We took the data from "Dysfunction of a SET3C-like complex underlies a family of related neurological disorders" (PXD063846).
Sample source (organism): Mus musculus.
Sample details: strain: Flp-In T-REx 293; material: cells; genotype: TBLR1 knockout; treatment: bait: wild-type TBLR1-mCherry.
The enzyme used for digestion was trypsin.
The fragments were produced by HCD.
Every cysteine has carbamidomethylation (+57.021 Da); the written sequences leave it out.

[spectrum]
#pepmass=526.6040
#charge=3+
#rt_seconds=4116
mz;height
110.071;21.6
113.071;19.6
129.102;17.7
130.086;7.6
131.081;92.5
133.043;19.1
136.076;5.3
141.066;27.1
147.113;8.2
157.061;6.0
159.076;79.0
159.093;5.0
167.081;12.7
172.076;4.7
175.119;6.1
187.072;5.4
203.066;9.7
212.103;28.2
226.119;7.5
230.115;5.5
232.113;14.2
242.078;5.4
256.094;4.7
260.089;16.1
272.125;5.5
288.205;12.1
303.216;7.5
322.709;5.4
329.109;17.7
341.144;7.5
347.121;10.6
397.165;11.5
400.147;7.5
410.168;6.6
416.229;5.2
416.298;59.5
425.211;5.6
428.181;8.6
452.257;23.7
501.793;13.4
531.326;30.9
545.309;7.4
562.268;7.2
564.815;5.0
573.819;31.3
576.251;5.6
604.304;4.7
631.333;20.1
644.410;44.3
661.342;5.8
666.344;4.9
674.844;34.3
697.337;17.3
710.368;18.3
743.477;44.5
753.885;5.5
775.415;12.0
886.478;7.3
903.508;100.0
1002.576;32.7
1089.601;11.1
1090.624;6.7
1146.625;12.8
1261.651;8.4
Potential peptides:
1. ASASDGSVCVLDLRK [99%]
Modifications: only the fixed ones | Chemical formula: C64H112N20O24S | Calculated monoisotopic mass: 1576.7879 Da | Mass error: +1.4 ppm | Bond coverage: 14 of 14 | Specificity: one end was not made by the enzyme | Stretches of unproven order: none
Matched peaks:
y_1 147.113
y_2 303.216
y_3 416.298
y_4 531.326
y_5 644.410
y_5(2+) 322.709
y_6 743.477
y_7 903.508
y_7(2+) 452.257
y_8 1002.576
y_8(2+) 501.793
y_9 1089.601
y_9(2+) 545.309
y_10 1146.625
y_10(2+) 573.819
y_11 1261.651
y_11(2+) 631.333
y_12(2+) 674.844
y_13(2+) 710.368
y_14(2+) 753.885
b_2 159.076
b_3 230.115
y_1-H2O 129.102
y_1-NH3 130.086
y_7-NH3 886.478
y_10-H2O(2+) 564.815
y_12-NH3(2+) 666.344
b_2-H2O 141.066
b_3-H2O 212.103
a_2 131.081
SD internal 203.066
SDG-H2O internal 242.078
SDG internal 260.089
SDGS internal 347.121
C(cam) immonium 133.043